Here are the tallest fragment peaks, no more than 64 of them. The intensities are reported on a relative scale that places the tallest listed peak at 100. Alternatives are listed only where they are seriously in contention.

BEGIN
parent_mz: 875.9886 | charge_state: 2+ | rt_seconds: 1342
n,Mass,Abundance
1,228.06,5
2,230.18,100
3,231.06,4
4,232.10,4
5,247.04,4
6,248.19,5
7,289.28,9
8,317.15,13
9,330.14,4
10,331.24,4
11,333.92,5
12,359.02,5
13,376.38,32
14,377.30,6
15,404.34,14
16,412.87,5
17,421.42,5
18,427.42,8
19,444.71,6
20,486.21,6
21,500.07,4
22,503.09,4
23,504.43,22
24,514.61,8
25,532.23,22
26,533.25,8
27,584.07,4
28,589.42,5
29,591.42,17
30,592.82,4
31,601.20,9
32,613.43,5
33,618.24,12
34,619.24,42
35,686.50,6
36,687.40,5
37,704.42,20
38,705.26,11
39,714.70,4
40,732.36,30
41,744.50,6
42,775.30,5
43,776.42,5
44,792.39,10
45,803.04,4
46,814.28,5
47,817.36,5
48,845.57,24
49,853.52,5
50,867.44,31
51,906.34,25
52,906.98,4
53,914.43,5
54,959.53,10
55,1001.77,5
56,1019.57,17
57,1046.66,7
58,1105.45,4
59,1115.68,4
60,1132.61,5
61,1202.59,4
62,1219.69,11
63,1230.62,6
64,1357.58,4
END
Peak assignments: y1 376.38, y2 504.43, y3 618.24, y5 792.39, y6 906.34, y7 1019.57, y8 1132.61, y9 1219.69, b1 317.15, b2 404.34, b3 532.23, b4 619.24, b5 732.36, b6 845.57, b7 959.53, b8 1046.66, y2-H2O 486.21, y5-NH3 775.30, y9-NH3 1202.59, b4-H2O 601.20, b10-NH3 1230.62, b11-H2O 1357.58, a1 289.28, a4 591.42, a5 704.42, parent-H2O^2 867.44, y1 13C 377.30, b3 13C 533.25
Possible peptides:
1) (tmt)-SSQSLLNSSNQK(tmt) (prob. 99%)
Chemical formula: C67[13C]8H129N19[15N]2O26
Mass error: -0.0 ppm
Share of listed intensity explained: 60%
Bonds covered: 11 of 11
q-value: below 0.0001
Order taken from the database: none

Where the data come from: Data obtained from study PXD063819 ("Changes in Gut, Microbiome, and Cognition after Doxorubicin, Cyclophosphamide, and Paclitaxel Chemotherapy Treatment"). Species of origin: Mus musculus. Digested with trypsin. Which instrument? Orbitrap Eclipse. Fragments were measured at unit resolution, so match them within 0.5 m/z.